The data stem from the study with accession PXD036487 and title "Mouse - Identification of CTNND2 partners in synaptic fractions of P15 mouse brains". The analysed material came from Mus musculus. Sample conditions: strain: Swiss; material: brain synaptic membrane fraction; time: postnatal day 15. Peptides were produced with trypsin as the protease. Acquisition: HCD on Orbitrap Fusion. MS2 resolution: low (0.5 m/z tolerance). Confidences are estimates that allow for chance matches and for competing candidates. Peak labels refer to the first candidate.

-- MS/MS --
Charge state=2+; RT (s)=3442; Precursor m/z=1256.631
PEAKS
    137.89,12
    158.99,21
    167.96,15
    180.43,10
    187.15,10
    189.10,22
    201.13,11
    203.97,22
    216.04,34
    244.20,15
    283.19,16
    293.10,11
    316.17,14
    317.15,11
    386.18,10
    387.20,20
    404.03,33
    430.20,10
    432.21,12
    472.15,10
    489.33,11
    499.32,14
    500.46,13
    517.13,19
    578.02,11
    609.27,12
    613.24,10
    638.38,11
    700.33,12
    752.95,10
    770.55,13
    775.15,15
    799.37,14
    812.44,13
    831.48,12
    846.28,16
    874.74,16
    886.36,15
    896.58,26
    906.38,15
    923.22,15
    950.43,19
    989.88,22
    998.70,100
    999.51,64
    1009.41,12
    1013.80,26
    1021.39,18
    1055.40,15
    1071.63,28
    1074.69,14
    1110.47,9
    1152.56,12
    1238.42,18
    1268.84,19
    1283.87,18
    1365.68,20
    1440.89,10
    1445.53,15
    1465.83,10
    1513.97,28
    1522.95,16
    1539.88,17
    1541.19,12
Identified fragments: 244.20 y2 +PK, 1268.84 y13, 1539.88 y16 +PSS, 770.55 y16(2+), 998.70 y21(2+), 1055.40 y22(2+) +I, 189.10 b2 +ST, 404.03 b4 +SQ, 517.13 b5 +I, 799.37 b8 +PNA, 386.18 b4-H2O, 387.20 b4-NH3, 499.32 b5-H2O, 489.33 a5, 700.33 y7 or a7, 886.36 b9 or y9
Suggested sequence: STSQIPNASSPSSPTALAN(+0.98)GTVQAPK
Match confidence: 85%
Mods: deamidation on N19 | Calculated monoisotopic mass: 2511.2453 Da | Intensity explained: 31% | Backbone bonds with an ion: 7 of 25 | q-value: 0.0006 | Protein: Lysophospholipid acyltransferase LPCAT4 (Lpcat4, Q6NVG1) | Taxon: Mus musculus | Order not shown by the fragments: S1-T2, S3-Q4, P6-A8, P11-S13, P14-A24, P25-K26